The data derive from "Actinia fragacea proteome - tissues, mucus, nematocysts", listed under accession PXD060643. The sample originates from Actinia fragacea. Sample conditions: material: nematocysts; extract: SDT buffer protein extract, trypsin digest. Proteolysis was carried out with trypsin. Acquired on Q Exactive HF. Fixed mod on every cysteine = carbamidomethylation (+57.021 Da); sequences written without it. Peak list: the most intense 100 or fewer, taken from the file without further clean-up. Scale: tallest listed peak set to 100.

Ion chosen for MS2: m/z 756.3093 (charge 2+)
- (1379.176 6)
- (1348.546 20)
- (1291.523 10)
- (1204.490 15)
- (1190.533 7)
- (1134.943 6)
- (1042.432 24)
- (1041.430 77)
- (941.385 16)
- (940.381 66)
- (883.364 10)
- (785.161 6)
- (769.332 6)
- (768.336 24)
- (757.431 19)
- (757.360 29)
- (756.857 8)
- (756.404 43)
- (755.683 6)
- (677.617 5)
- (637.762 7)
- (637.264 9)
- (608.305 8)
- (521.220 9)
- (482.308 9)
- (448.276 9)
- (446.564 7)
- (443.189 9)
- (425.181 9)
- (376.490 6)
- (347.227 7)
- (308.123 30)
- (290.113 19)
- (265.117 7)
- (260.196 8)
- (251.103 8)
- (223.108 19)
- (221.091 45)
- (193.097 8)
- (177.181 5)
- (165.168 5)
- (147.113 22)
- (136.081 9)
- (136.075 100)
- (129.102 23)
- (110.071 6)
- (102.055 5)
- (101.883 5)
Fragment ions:
  147.113 y1 +K
  260.196 y2 +I
  347.227 y3 +S
  448.276 y4 +T
  608.305 y5 +C
  768.336 y6 +C
  883.364 y7 +D
  940.381 y8 +G
  1041.430 y9 +T
  521.220 y9 2+
  1204.490 y10 +Y
  1291.523 y11 +S
  1348.546 y12 +G
  221.091 b2 +YG
  308.123 b3 +S
  129.102 y1-H2O
  637.264 y11-H2O 2+
  290.113 b3-H2O
  193.097 a2
  223.108 int SY-CO
  251.103 int SY
  265.117 int YT
  136.075 imm Y
  637.762 y11-H2O 2+ 13C
  941.385 y8 13C
  1042.432 y9 13C
Best match: YGSYTGDCCTSIK, 0.99
Monoisotopic mass: 1510.6068 Da
Precursor mass error: -1.8 ppm
Intensity explained: 74%
Bonds covered: 12 of 12
Neutral mass: 1510.604 Da
Residues the ladder does not order: none